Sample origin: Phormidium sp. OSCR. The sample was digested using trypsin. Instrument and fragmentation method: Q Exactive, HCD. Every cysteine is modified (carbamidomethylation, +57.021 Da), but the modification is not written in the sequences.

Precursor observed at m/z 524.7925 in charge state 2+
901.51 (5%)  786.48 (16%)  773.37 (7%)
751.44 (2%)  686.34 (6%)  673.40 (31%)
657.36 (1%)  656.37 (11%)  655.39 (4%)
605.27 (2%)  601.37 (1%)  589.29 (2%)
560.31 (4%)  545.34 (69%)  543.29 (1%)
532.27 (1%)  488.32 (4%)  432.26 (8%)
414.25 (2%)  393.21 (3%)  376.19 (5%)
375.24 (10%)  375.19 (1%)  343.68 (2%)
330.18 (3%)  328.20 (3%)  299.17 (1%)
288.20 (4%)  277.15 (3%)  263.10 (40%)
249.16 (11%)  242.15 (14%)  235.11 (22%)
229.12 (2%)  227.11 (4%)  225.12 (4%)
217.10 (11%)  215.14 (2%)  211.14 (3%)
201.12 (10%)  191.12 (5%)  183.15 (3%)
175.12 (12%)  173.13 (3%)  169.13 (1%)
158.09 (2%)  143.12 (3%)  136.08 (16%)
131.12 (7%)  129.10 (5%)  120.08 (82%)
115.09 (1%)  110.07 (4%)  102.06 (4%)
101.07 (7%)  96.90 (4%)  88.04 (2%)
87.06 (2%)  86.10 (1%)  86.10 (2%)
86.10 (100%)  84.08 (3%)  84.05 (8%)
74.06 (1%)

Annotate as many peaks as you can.
84.05 is imm. Q-NH3 | 86.10 is imm. L/I | 88.04 is imm. D | 101.07 is imm. Q | 120.08 is imm. F | 173.13 is int. LS-CO | 201.12 is int. LS | 229.12 is int. DL | 235.11 is a2 | 242.15 is int. LQ | 263.10 is b2 | 288.20 is y2 | 299.17 is int. LQG | 328.20 is y6-H2O(2+) | 375.24 is y3 | 376.19 is b3 | 414.25 is int. GLSR | 488.32 is y4 | 545.34 is y5 | 655.39 is y6-H2O | 656.37 is y6-NH3 | 673.40 is y6 | 786.48 is y7 | 901.51 is y8

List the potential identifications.
FDLQGLSRL, probability 0.99

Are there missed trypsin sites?
After R8; 1 in total.

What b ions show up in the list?
b2 and b3.